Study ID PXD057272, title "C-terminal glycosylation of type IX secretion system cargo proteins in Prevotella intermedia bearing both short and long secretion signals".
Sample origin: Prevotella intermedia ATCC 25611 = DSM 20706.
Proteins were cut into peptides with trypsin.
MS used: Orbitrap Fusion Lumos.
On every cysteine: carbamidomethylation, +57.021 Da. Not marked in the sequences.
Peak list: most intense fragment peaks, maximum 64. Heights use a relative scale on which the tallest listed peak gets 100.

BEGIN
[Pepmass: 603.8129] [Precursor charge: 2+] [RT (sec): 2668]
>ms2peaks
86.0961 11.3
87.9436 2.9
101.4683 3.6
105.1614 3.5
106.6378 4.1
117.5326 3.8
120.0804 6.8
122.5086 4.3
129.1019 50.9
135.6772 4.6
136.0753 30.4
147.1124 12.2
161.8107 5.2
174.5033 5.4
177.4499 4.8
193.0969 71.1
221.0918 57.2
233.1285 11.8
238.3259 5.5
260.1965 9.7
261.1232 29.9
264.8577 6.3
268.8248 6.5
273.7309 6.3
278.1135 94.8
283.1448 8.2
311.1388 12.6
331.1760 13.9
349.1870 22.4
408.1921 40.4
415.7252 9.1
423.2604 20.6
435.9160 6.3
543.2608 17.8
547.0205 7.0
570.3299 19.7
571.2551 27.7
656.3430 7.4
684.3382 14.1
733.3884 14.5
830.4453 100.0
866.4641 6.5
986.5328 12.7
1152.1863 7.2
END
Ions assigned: 86.0961 immonium L/I, 120.0804 immonium F, 129.1019 y1-H2O, 136.0753 immonium Y, 147.1124 y1, 193.0969 a2, 221.0918 b2, 233.1285 internal-PY-CO, 260.1965 y2, 261.1232 internal-PY, 278.1135 b3, 283.1448 internal-YF-CO, 311.1388 internal-YF, 408.1921 internal-PYF, 415.7252 y6++, 423.2604 y3, 570.3299 y4, 571.2551 internal-PYFY, 684.3382 internal-PYFYL, 733.3884 y5, 830.4453 y6, 986.5328 y8
First choice: GYGVPYFYLK
ID confidence: confident
Close rivals: none
Chemical formula: C62H83N11O14
Monoisotopic mass: 1205.6121 Da
Bonds covered: 8 of 9
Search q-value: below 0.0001